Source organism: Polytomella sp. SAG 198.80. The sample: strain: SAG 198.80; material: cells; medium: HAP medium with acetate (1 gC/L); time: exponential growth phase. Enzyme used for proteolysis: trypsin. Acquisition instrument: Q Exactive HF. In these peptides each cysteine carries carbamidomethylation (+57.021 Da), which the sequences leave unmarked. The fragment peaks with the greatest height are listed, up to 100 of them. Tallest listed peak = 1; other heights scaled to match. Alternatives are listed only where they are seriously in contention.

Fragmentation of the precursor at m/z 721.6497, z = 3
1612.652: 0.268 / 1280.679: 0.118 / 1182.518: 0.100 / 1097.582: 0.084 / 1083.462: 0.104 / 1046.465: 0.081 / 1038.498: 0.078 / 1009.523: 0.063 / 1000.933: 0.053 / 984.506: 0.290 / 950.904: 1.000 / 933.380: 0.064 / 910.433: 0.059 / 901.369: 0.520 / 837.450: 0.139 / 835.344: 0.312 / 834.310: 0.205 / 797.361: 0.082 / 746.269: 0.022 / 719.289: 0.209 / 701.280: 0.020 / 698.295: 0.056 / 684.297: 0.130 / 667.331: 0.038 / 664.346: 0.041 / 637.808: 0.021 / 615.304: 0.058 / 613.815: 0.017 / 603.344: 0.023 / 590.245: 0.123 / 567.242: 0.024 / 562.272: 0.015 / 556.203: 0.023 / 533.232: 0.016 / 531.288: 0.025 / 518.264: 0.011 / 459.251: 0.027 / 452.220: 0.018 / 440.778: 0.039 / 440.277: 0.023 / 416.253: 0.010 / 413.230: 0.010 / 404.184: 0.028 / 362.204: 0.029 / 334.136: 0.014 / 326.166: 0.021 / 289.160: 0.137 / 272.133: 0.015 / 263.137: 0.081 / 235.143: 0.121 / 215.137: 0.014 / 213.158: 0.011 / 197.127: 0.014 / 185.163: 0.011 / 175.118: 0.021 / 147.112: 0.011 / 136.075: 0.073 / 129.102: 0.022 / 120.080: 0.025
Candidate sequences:
#1 YVVMSTDLGELVDEGEDNR plus a sodium ion in place of a proton (+21.982 Da), site not determined (confidence 0.90)
From protein: UspA domain-containing protein (PPAR00522_LOCUS14004, A0A7S0VC41) | Observed mass: 2161.927 Da
Fragment annotation:
950.904: y17^2
901.369: y16^2
719.289: y6
834.310: y7
289.160: y2
684.297: y12^2
590.245: y5
235.143: a2
1046.465: y9
263.137: b2
136.075: imm. Y
933.380: y8
362.204: b3
404.184: y3
175.118: y1
701.280: y6-18
533.232: y4
272.133: y2-17
562.272: b5-18
185.163: LV-28 internal
213.158: LV internal